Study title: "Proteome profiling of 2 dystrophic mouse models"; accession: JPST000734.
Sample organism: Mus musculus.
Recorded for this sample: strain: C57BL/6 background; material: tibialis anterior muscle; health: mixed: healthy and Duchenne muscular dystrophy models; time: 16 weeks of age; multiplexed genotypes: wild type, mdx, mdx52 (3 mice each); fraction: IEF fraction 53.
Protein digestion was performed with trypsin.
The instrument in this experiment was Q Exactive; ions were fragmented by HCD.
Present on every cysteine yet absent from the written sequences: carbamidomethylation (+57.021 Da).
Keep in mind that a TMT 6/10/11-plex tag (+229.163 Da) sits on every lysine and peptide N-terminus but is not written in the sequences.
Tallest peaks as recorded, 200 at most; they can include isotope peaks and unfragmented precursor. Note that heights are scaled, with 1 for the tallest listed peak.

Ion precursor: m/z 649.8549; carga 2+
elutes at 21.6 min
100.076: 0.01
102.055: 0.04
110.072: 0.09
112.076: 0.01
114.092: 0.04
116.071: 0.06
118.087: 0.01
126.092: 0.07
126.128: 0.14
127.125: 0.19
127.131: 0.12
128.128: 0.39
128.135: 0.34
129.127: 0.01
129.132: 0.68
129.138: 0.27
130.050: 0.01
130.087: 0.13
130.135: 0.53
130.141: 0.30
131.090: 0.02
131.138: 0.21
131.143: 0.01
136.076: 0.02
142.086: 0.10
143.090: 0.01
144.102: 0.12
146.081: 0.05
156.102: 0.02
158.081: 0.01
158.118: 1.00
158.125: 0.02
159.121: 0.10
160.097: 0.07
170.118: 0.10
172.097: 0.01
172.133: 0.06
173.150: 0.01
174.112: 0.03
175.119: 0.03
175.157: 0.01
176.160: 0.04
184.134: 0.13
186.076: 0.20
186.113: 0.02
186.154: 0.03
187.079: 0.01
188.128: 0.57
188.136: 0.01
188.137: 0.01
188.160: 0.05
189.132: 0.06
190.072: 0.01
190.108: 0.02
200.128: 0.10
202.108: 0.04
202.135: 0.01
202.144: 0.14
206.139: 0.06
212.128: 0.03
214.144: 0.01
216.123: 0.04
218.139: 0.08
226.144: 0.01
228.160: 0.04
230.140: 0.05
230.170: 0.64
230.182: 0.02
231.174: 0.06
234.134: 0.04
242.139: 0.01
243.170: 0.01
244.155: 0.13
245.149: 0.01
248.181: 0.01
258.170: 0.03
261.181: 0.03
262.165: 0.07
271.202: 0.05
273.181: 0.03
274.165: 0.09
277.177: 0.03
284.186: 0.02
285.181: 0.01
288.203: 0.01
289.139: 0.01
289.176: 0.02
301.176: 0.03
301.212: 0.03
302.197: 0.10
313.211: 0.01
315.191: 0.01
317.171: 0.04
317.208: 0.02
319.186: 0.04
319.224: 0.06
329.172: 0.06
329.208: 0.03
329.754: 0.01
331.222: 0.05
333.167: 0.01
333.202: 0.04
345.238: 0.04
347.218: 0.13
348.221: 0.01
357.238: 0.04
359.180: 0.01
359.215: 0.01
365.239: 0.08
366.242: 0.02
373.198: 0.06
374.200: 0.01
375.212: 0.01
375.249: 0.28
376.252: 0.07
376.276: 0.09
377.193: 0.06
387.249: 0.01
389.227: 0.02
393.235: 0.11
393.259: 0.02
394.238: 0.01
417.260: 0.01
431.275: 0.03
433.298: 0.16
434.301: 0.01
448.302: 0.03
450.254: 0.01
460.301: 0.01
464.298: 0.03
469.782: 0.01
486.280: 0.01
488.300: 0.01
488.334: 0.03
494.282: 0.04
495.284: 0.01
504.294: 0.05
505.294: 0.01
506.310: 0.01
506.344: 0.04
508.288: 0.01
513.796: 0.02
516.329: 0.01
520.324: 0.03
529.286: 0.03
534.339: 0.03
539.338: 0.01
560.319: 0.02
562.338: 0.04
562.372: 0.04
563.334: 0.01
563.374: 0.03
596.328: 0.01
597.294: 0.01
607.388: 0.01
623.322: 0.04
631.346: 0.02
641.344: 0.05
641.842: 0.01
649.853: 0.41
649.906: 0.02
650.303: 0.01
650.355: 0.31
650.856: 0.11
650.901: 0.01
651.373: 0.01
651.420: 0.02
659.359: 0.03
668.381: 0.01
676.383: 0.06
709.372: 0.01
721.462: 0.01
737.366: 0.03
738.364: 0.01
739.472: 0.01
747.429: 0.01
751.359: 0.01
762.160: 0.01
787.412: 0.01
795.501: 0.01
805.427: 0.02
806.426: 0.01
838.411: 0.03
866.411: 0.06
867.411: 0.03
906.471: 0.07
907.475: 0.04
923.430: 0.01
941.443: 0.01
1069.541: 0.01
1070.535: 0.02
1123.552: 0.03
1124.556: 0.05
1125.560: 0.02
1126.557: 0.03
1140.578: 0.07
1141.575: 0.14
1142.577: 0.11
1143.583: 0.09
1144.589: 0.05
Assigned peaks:
imm E	102.055
tag reporter	126.128
tag reporter	127.125
tag reporter	127.131
tag reporter	128.128
tag reporter	128.135
tag reporter	129.127
tag reporter	129.132
tag reporter	129.138
tag reporter	130.135
tag reporter	130.141
tag reporter	131.138
tag reporter	131.143
imm Y	136.076
whole tag	230.170
whole tag isotope	231.174
a1+	365.239
a1+ isotope	366.242
y1+	376.276
b1+	393.235
b1+ isotope	394.238
y2+	433.298
y2+ isotope	434.301
b2+	494.282
b2+ isotope	495.284
y3+	562.338
b3+	623.322
precursor-NH3++	641.344
precursor-NH3++ isotope	641.842
precursor++	649.853
precursor++ isotope	650.355
precursor++ 2nd isotope	650.856
y4-NH3+	659.359
y4+	676.383
a4+	709.372
b4+	737.366
b4+ isotope	738.364
y5-H2O+	787.412
y5+	805.427
y5+ isotope	806.426
a5+	838.411
b5+	866.411
b5+ isotope	867.411
y6+	906.471
y6+ isotope	907.475
b6+	923.430
Peptide: YTENEGK
Confidence: 0.80